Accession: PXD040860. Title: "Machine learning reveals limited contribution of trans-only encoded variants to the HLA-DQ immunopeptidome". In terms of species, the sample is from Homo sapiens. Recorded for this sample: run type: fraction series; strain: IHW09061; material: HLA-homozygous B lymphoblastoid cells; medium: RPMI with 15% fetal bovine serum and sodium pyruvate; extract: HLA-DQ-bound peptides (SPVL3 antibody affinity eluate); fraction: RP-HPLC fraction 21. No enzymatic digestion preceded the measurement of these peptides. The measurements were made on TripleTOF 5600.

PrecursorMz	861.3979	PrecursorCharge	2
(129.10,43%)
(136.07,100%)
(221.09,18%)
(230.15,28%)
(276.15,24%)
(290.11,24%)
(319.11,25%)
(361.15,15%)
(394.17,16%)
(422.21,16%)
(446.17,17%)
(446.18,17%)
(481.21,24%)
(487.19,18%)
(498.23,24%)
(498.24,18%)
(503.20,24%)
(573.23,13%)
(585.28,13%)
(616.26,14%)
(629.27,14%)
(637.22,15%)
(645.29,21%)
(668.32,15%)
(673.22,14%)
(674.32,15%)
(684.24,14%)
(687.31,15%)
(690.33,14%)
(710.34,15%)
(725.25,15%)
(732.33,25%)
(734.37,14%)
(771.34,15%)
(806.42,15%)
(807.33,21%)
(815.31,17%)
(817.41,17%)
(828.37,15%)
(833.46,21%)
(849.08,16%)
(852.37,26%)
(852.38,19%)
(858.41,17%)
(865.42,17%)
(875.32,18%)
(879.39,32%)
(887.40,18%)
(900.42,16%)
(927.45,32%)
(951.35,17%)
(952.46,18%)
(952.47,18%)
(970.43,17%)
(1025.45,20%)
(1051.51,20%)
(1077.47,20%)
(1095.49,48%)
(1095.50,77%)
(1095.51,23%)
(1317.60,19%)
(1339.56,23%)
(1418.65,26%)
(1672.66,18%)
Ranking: {"[Gln->pyro-Glu]-QRTEFSFTDYSTKE": "probable"}
PTMs: cyclisation to pyroglutamate on the N-terminus
Elemental formula: C76H108N18O28
Calculated monoisotopic mass: 1720.7580 Da
Cleavages seen: 6 of 13
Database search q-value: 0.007
Protein match: Cochlin (COCH, O43405)
Protein positions: 415-428
Ion assignments: y_2 at 276.15; b_4-NH3 at 481.21; b_4 at 498.23; b_5 at 645.29; b_6 at 732.33; precursor-H2O 2+ at 852.38; b_7 at 879.39; y_9 at 1077.47; b_9 at 1095.49